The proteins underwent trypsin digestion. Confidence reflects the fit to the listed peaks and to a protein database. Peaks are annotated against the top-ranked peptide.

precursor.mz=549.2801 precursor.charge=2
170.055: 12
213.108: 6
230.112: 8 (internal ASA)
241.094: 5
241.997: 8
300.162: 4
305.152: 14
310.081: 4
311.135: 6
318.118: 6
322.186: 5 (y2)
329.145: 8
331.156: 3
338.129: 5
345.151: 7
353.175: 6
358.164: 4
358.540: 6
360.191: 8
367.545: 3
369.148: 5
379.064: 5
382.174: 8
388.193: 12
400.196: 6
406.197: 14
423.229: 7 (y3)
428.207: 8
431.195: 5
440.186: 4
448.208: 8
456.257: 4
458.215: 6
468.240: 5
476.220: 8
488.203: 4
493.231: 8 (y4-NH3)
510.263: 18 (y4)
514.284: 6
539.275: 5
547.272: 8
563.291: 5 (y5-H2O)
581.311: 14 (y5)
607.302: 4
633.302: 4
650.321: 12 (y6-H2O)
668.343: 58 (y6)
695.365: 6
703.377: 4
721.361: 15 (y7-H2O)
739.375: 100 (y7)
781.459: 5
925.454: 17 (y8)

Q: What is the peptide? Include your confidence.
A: TAWASASTFR 0.99